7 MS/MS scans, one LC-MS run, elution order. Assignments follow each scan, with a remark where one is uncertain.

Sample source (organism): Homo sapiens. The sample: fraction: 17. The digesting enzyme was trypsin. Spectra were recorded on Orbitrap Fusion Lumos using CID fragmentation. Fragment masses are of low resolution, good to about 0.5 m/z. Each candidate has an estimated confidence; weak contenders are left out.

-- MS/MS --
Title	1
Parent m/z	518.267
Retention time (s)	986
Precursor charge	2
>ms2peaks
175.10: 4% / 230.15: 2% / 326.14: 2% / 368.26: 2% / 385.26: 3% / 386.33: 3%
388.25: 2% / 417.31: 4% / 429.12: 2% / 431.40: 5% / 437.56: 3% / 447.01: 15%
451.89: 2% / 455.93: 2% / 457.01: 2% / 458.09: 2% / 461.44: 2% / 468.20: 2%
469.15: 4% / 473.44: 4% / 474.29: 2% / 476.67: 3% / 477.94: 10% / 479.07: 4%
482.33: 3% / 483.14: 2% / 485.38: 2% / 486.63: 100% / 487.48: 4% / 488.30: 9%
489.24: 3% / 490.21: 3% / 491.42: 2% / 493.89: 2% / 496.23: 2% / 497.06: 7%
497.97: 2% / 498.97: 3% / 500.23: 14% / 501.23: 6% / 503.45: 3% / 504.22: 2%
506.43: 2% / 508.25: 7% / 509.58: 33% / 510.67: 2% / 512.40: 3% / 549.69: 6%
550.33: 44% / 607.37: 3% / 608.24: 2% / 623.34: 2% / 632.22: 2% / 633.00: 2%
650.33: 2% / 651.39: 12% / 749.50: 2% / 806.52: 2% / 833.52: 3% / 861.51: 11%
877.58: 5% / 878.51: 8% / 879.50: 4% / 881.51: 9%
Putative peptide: no confident match
Neutral mass: 1034.519 Da

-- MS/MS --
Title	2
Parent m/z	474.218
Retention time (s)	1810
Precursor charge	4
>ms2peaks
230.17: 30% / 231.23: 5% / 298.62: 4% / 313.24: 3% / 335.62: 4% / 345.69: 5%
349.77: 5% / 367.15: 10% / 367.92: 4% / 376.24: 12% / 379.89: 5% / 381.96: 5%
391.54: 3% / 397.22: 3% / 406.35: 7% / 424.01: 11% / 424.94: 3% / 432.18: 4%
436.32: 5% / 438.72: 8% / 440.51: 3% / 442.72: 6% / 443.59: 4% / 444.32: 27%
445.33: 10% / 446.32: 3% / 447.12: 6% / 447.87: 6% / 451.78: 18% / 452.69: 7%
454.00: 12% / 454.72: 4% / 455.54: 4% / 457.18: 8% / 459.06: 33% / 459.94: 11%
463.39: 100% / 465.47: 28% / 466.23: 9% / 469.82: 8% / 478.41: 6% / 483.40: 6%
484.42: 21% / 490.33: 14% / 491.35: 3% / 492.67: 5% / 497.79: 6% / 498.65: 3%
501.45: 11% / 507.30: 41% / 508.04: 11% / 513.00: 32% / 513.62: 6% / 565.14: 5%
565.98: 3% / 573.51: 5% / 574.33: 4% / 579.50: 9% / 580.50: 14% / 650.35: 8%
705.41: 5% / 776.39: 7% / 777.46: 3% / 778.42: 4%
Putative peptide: unassigned
Neutral mass: 1892.843 Da

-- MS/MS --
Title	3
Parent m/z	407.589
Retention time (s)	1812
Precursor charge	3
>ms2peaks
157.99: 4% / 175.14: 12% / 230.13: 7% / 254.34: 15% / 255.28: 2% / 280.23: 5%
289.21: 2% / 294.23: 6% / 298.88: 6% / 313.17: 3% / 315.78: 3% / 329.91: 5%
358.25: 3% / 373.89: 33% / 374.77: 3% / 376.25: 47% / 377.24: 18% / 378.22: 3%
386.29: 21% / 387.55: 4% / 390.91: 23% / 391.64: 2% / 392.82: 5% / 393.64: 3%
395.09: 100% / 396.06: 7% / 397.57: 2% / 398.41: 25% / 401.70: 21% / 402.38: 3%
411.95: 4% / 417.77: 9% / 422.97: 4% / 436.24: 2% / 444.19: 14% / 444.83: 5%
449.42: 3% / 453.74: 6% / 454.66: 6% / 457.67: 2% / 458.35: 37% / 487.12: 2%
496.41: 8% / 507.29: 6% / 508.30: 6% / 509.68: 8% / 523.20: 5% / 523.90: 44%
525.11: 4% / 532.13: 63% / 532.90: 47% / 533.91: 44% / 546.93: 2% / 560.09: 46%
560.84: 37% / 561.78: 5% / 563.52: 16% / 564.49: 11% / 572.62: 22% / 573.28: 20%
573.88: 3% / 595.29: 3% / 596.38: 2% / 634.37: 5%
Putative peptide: [TMT6plex]-K[TMT6plex]AGSIMR [0.85]
PTMs: a TMT 6/10/11-plex tag on the N-terminus and a TMT 6/10/11-plex tag on K1 | Elemental formula: C47[13C]8H99N13[15N]2O13S | Intensity explained: 13% | Neutral mass: 1219.745 Da
Explained peaks: {"175.14": "y1", "458.35": "b5²⁺", "523.90": "b6²⁺", "563.52": "y5", "634.37": "y6"}

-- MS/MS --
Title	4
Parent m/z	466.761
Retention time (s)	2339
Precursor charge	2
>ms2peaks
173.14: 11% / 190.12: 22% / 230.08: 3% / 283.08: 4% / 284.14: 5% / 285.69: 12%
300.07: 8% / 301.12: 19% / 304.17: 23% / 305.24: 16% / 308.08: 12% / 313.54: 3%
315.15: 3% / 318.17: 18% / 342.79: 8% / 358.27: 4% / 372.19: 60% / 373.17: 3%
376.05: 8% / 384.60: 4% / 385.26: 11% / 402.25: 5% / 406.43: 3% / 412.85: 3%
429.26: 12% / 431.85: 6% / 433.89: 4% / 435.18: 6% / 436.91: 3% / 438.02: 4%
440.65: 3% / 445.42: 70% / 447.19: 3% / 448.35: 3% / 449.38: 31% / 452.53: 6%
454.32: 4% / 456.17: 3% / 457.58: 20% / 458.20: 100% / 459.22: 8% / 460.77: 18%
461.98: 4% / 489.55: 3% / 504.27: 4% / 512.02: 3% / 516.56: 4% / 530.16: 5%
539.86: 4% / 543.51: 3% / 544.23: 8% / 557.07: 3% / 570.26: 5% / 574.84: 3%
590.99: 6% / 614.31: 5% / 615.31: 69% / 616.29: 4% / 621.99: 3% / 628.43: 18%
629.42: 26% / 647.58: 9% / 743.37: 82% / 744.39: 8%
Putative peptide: no peptide assigned
Neutral mass: 931.507 Da

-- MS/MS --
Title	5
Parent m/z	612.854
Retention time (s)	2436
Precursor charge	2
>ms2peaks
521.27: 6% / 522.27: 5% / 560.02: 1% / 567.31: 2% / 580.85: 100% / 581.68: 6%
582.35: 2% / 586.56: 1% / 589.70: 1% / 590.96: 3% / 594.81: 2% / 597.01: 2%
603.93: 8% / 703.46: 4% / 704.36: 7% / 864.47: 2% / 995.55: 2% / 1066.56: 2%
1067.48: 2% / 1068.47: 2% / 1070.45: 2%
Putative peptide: not identified
Neutral mass: 1223.693 Da

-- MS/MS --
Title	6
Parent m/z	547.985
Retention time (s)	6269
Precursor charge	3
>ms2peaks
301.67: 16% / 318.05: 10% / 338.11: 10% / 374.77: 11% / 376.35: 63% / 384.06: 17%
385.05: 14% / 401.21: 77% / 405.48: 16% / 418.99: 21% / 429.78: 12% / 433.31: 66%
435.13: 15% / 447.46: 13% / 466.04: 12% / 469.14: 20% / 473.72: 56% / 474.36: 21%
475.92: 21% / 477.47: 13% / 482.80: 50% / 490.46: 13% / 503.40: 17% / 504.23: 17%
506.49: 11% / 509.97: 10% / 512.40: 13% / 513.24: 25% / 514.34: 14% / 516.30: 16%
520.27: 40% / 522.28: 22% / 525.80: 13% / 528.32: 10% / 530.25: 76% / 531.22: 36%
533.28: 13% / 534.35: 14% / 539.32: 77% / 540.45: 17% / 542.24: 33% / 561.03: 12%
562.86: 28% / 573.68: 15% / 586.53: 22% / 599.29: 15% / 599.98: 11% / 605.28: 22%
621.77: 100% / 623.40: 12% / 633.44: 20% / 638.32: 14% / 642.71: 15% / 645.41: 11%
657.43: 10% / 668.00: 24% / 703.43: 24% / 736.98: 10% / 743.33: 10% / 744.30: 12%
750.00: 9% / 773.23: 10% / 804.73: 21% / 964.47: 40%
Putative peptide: no peptide assigned
Neutral mass: 1640.933 Da

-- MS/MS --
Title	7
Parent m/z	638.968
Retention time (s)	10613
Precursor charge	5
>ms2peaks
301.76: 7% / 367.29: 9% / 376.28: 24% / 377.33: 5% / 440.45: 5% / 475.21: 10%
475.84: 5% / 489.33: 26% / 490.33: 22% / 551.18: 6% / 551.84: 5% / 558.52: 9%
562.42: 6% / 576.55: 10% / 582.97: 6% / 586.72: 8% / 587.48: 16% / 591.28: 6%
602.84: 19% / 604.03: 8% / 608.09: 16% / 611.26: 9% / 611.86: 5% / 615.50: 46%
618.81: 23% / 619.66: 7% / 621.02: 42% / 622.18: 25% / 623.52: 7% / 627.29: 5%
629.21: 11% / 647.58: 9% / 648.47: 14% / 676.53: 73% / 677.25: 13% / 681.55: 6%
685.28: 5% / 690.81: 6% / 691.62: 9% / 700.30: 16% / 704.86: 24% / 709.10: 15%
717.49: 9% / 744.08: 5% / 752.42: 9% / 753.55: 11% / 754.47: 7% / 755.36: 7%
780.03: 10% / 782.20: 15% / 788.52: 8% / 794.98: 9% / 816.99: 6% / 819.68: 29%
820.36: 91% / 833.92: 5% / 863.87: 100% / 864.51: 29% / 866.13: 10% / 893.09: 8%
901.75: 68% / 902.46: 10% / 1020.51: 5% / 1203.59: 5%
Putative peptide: no reliable match
Neutral mass: 3189.804 Da